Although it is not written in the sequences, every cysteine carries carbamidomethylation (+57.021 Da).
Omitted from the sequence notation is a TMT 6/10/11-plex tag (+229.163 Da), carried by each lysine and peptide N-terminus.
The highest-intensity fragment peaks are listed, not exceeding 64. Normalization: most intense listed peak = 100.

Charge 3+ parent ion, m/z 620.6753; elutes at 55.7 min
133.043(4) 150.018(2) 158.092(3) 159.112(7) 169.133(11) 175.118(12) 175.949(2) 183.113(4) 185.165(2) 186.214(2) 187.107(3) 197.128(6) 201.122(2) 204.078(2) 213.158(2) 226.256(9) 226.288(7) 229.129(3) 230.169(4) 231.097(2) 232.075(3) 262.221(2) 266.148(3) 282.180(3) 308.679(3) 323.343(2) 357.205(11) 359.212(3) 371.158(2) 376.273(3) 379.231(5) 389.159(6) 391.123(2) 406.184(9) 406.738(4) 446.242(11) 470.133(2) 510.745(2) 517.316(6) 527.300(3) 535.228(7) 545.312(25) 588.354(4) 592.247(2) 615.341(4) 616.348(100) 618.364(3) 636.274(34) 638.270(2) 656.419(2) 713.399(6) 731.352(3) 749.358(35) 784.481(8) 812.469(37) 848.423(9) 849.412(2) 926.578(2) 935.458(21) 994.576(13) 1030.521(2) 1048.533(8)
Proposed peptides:
- ESVAPVLSVLTECAR, probability 99%
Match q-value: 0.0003
From protein: Chaperone Ric-8A (RIC8A, Q9NPQ8)
Organism: Homo sapiens
Order taken from the database: C13-A14
Assigned peaks: 133.043 -> imm C(cam), 158.092 -> y1-17, 159.112 -> SV-28 internal, 169.133 -> PV-28 internal, 175.118 -> y1, 183.113 -> LS-18 internal, 185.165 -> VL-28 internal, 187.107 -> SV internal, 197.128 -> PV internal, 201.122 -> LS internal, 204.078 -> CA-28 internal, 213.158 -> VL internal, 229.129 -> y2-17, 230.169 -> whole tag, 231.097 -> TE internal, 232.075 -> CA internal, 359.212 -> b1, 389.159 -> y3-17, 391.123 -> TEC internal, 406.184 -> y3, 446.242 -> b2, 517.316 -> a3, 527.300 -> b3-18, 535.228 -> y4, 545.312 -> b3, 588.354 -> a4, 616.348 -> b4, 636.274 -> y5, 713.399 -> b5, 731.352 -> y6-18, 749.358 -> y6, 812.469 -> b6, 848.423 -> y7, 935.458 -> y8, 994.576 -> b8-18, 1030.521 -> y9-18, 1048.533 -> y9

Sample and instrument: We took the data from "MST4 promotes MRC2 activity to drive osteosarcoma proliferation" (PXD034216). Biological source: Homo sapiens. Experimental condition: strain: SaOS-2; material: osteosarcoma cells; tmt mix: MST4 overexpression and empty vector control, three replicates each. Digested with trypsin. The spectra come from Orbitrap Fusion, and fragmentation was by HCD.